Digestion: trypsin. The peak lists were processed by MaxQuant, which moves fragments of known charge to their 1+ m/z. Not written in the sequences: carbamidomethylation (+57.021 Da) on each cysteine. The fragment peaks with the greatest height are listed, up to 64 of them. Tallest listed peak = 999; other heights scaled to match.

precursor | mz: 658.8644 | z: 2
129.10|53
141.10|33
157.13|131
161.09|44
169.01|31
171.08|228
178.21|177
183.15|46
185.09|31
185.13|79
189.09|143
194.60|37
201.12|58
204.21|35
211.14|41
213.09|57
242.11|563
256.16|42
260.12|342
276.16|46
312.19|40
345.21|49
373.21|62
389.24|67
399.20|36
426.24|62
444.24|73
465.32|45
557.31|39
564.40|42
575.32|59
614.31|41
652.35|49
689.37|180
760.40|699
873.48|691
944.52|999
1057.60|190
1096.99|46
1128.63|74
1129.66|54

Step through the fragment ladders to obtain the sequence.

Precursor m/z 658.8644 at 2+ works out to 1315.714 Da neutral mass.

The y ions, taken from the C-terminus, build up from water plus a proton (19.018):
y2 276.16: +257.14 = possibly E + K, or R + T
y3 389.24: +113.08 = L/I
y4 575.32: +186.08 = W
y5 689.37: +114.05 = N
y6 760.40: +71.03 = A
y7 873.48: +113.08 = L/I
y8 944.52: +71.04 = A
y9 1057.60: +113.08 = L/I
y10 1128.63: +71.03 = A
Between the last y ion and the whole peptide (MH+): 188.09 = possibly S + T

b series, read from the N-terminus, starting from a proton (1.007):
b2 189.09: +188.08 = possibly S + T
b3 260.12: +71.03 = A
b4 373.21: +113.09 = L/I
b5 444.24: +71.03 = A

What the steps support is [188.08]ALALANWL[257.14]; they leave the rest open. L is written for L/I.

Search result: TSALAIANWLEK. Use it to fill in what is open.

188.08 Da is TS, whose residues add up to 188.080.
257.14 Da is EK, whose residues add up to 257.138.
Its calculated mass is 1315.714 Da, and the precursor gives 1315.714.

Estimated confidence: 99%
Peak labels: 129.10 -> y1-H2O+, 157.13 -> internal-AL-CO, 161.09 -> a2+, 171.08 -> b2-H2O+, 185.13 -> internal-AL, 189.09 -> b2+, 242.11 -> b3-H2O+, 256.16 -> internal-ALA, 260.12 -> b3+, 276.16 -> y2+, 345.21 -> a4+, 373.21 -> b4+, 389.24 -> y3+, 426.24 -> b5-H2O+, 444.24 -> b5+, 557.31 -> y4-H2O+, 575.32 -> y4+, 689.37 -> y5+, 760.40 -> y6+, 873.48 -> y7+, 944.52 -> y8+, 1057.60 -> y9+, 1128.63 -> y10+